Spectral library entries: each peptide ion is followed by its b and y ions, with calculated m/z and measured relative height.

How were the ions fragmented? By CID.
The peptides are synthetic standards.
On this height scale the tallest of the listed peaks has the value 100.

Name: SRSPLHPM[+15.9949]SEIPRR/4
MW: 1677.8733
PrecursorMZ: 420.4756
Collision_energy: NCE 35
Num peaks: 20
175.119 7 y1
214.640 5 y3^2+
226.794 2 b6^3+
271.182 61 y4^2+
331.172 5 b3
334.511 86 y8^3+
339.688 43 b6^2+
379.219 9 y6^2+
380.198 5 y9^3+
428.225 5 b4
452.737 9 y7^2+
461.732 7 b8^2+
479.254 5 y12^3+
501.263 100 y8^2+
502.261 25 b13^3+
505.248 4 b9^2+
541.309 57 b5
569.793 36 y9^2+
626.335 4 y10^2+
678.368 36 b6

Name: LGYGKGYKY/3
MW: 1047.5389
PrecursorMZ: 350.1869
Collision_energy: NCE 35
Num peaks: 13
171.113 11 b2
182.081 5 y1
260.150 2 b5^2+
265.634 3 y4^2+
310.176 1 y2
358.192 8 y6^2+
434.240 9 b8^2+
439.724 100 y7^2+
468.235 72 y8^2+
473.239 1 y3
519.293 1 b5
530.261 4 y4
715.377 2 y6

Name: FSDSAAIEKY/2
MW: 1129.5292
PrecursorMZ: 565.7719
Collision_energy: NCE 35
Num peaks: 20
182.081 24 y1
235.108 36 b2
310.176 51 y2
350.135 17 b3
437.167 18 b4
439.219 78 y3
448.722 1 y8^2+
475.235 17 b9^2+
492.238 2 y9^2+
508.204 31 b5
552.303 62 y4
579.241 34 b6
623.340 77 y5
692.325 56 b7
694.377 37 y6
781.409 35 y7
821.368 71 b8
896.436 100 y8
949.463 66 b9
983.468 27 y9

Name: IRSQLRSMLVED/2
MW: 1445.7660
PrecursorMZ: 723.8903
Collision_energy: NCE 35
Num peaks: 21
263.087 1 y2
270.192 2 b2
362.156 1 y3
377.738 5 b6^2+
421.254 2 b7^2+
485.283 2 b4
486.774 5 b8^2+
543.316 7 b9^2+
589.298 1 y10^2+
592.850 17 b10^2+
598.367 3 b5
606.280 1 y5
657.372 100 b11^2+
667.348 29 y11^2+
693.312 4 y6
754.468 2 b6
849.413 2 y7
962.498 2 y8
972.541 1 b8
1090.556 2 y9
1177.588 16 y10

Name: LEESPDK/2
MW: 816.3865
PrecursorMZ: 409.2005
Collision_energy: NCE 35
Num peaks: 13
147.113 28 y1
243.134 48 b2
262.140 23 y2
288.137 1 y5^2+
352.659 5 y6^2+
359.193 6 y3
372.177 7 b3
446.225 13 y4
459.209 3 b4
556.261 8 b5
575.267 100 y5
671.288 3 b6
704.310 17 y6

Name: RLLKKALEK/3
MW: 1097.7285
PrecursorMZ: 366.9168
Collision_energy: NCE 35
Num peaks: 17
147.113 15 y1
256.189 2 b4^2+
270.192 4 b2
276.155 4 y2
294.689 38 y5^2+
320.237 39 b5^2+
355.755 19 b6^2+
358.737 3 y6^2+
383.277 20 b3
389.239 8 y3
412.297 13 b7^2+
460.277 41 y4
476.819 100 b8^2+
511.371 53 b4
588.372 10 y5
639.466 2 b5
710.504 2 b6

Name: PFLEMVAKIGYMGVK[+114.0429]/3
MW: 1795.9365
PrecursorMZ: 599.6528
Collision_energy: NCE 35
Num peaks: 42
180.616 2 y2^2+
209.126 1 y3^2+
245.128 19 b2
261.156 94 y1
274.647 2 y4^2+
356.178 15 y5^2+
358.213 30 b3
360.224 16 y2
384.689 6 y6^2+
417.246 28 y3
441.231 16 y7^2+
458.752 17 b8^2+
487.255 47 b4
505.279 11 y8^2+
515.294 39 b9^2+
540.797 44 y9^2+
543.804 51 b10^2+
548.286 40 y4
590.331 100 y10^2+
618.296 20 b5
625.336 13 b11^2+
655.852 18 y11^2+
690.856 10 b12^2+
711.349 26 y5
717.364 66 b6
719.367 19 b13^2+
720.373 53 y12^2+
768.371 69 y6
768.901 29 b14^2+
776.915 79 y13^2+
788.401 53 b7
850.449 28 y14^2+
881.455 16 y7
916.496 15 b8
1009.550 3 y8
1029.580 30 b9
1080.587 5 y9
1086.602 5 b10
1179.655 2 y10
1310.696 2 y11
1437.727 1 b13
1439.739 2 y12

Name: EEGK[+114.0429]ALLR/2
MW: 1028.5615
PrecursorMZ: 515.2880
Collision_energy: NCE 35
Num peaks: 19
175.119 29 y1
236.666 2 y4^2+
259.092 6 b2
288.203 44 y2
315.148 5 b5^2+
316.114 1 b3
357.735 9 y5^2+
371.690 5 b6^2+
386.245 46 y6^2+
401.287 41 y3
428.232 1 b7^2+
450.767 10 y7^2+
472.324 100 y4
558.252 6 b4
629.289 4 b5
714.462 5 y5
742.373 5 b6
771.484 29 y6
855.457 8 b7

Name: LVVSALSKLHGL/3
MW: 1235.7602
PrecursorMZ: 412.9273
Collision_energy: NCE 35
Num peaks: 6
213.160 12 b2
419.761 2 y8^2+
463.277 5 y9^2+
512.811 100 y10^2+
524.829 1 b10^2+
562.345 8 y11^2+

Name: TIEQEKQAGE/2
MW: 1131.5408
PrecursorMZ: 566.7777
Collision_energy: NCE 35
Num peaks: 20
205.082 32 y2
215.139 31 b2
276.119 15 y3
344.182 15 b3
404.178 8 y4
429.222 3 b7^2+
459.712 39 y8^2+
464.740 9 b8^2+
472.240 10 b4
493.251 12 b9^2+
516.254 6 y9^2+
532.273 38 y5
601.283 21 b5
661.315 28 y6
729.378 9 b6
789.374 35 y7
857.436 33 b7
918.416 100 y8
928.473 62 b8
985.495 21 b9

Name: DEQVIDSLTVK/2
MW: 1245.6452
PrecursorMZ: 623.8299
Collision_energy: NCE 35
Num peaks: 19
245.077 9 b2
246.181 3 y2
347.229 14 y3
373.135 31 b3
388.232 2 y7^2+
460.313 7 y4
472.204 53 b4
501.795 32 y9^2+
547.345 13 y5
585.288 29 b5
662.372 60 y6
700.315 6 b6
775.456 100 y7
787.347 6 b7
874.524 42 y8
900.431 10 b8
1001.479 5 b9
1002.583 14 y9
1100.547 2 b10

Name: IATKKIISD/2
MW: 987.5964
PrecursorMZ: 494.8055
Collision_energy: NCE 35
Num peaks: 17
185.128 21 b2
221.077 43 y2
286.176 4 b3
334.161 6 y3
352.221 2 y6^2+
384.771 9 b7^2+
402.745 85 y7^2+
414.271 9 b4
428.287 15 b8^2+
438.263 100 y8^2+
542.366 6 b5
575.340 26 y5
655.450 26 b6
703.435 17 y6
768.534 53 b7
804.483 60 y7
875.520 13 y8

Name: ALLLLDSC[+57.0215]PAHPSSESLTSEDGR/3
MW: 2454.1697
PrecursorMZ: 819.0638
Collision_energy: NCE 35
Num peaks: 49
298.213 10 b3
332.648 1 y6^2+
347.167 4 y3
389.190 2 y7^2+
411.297 17 b4
432.707 2 y8^2+
476.210 2 y4
497.228 2 y9^2+
524.381 19 b5
540.744 2 y10^2+
563.242 9 y5
584.260 4 y11^2+
596.313 5 b11^2+
632.786 11 y12^2+
639.408 9 b6
644.840 5 b12^2+
664.290 18 y6
688.356 11 b13^2+
701.316 13 y13^2+
726.440 16 b7
731.872 7 b14^2+
736.834 12 y14^2+
777.374 15 y7
785.361 53 y15^2+
796.393 11 b15^2+
839.909 4 b16^2+
864.406 8 y8
865.376 27 y16^2+
886.470 10 b8
896.451 10 b17^2+
908.892 30 y17^2+
946.975 7 b18^2+
966.405 100 y18^2+
983.523 4 b9
990.491 4 b19^2+
993.448 4 y9
1022.947 89 y19^2+
1054.560 4 b10
1079.490 50 y20^2+
1080.480 19 y10
1112.526 3 b21^2+
1136.031 5 y21^2+
1141.036 7 b22^2+
1167.512 2 y11
1191.619 10 b11
1192.574 6 y22^2+
1264.565 5 y12
1375.704 2 b13
1472.661 2 y14

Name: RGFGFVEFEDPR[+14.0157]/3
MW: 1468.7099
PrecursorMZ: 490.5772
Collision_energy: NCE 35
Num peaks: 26
189.135 4 y1
201.111 1 y3^2+
265.632 4 y4^2+
283.148 1 b5^2+
286.187 78 y2
332.682 41 b6^2+
339.166 88 y5^2+
361.198 2 b3
397.203 98 b7^2+
401.214 53 y3
403.688 47 y6^2+
418.220 12 b4
453.222 10 y7^2+
470.737 100 b8^2+
526.756 10 y8^2+
530.257 76 y4
535.259 92 b9^2+
565.288 45 b5
592.772 67 b10^2+
628.801 16 y10^2+
641.299 3 b11^2+
664.357 55 b6
677.325 79 y5
793.399 68 b7
806.368 22 y6
940.468 4 b8